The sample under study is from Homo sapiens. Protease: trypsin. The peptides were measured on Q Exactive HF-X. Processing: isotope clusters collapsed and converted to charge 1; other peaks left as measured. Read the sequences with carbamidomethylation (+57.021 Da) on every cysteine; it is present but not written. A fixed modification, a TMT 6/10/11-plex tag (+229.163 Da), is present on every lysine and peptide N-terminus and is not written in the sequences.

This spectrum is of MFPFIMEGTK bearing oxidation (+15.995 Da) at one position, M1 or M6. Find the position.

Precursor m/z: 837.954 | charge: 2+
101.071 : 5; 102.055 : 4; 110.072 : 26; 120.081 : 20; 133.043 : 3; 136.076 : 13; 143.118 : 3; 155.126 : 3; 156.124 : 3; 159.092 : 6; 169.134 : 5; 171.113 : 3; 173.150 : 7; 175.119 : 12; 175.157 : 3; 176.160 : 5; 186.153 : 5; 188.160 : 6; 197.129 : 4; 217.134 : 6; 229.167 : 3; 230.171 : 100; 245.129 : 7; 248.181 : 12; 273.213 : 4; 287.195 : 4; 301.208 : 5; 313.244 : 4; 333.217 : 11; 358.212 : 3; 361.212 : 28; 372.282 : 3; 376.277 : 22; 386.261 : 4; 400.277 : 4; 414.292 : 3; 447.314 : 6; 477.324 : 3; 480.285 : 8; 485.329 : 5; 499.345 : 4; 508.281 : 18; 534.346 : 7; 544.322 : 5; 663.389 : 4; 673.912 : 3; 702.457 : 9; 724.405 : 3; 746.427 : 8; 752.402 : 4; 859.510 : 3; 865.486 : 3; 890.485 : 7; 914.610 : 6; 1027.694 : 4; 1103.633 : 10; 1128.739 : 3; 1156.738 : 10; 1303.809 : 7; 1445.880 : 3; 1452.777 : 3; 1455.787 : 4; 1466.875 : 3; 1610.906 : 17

The modification is located at M6, i.e. MFPFIM[+15.9949]EGTK. Agreement with b1 at 361.212, b2 at 508.281 and b4 at 752.402 is found for M6 but not for M1.

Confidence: very strong
Fragment ions: 230.171 = whole tag, 361.212 = b1, 376.277 = y1, 120.081 = imm F, 508.281 = b2, 333.217 = a1, 1103.633 = y8-CH4SO, 480.285 = a2, 746.427 = y5-CH4SO, 534.346 = y3, 752.402 = b4, 663.389 = y4, 102.055 = imm E, 358.212 = int. PFI, 724.405 = a4, 865.486 = b5, 859.510 = y6-CH4SO, 477.324 = y2